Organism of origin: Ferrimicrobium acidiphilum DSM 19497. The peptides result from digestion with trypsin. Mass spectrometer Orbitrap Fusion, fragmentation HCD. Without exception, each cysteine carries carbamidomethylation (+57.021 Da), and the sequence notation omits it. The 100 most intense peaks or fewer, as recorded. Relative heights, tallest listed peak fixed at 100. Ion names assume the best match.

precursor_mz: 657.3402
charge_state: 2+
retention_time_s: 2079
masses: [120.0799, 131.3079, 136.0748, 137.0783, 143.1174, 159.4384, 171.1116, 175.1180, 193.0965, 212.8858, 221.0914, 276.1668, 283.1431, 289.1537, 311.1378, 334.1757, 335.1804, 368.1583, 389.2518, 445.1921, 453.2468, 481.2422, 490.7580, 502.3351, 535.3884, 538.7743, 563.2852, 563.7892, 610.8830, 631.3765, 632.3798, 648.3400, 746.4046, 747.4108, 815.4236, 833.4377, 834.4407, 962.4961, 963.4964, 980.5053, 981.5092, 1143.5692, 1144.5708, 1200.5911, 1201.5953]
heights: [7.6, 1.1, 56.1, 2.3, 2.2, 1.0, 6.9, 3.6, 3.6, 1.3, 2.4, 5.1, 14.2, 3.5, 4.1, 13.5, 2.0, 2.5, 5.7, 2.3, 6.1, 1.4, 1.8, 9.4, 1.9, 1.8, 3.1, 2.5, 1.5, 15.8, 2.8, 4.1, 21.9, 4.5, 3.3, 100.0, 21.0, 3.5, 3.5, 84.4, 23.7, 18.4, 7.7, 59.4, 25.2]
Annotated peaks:
120.08 immonium F
136.07 immonium Y
137.08 immonium Y+i
143.12 a2
171.11 b2
175.12 y1
193.10 int GY-CO
221.09 int GY
276.17 y2
283.14 int YF-CO
311.14 int YF
334.18 b3
335.18 b3+i
368.16 int GYF
389.25 y3
445.19 int SDEL
453.25 a4
481.24 b4
490.76 y8^2
502.34 y4
563.29 y9-H2O^2
563.79 y9-H2O^2+i
631.38 y5
632.38 y5+i
648.34 precursor-H2O^2
746.40 y6
747.41 y6+i
815.42 y7-H2O
833.44 y7
834.44 y7+i
962.50 y8-H2O
963.50 y8-H2O+i
980.51 y8
981.51 y8+i
1143.57 y9
1144.57 y9+i
1200.59 y10
1201.60 y10+i
Peptide: IGYFSDELITR (99%)
Error: -0.4 ppm
Share of listed intensity explained: 98%
Bonds covered: 10 of 10
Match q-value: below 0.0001
Taxon: Ferrimicrobium acidiphilum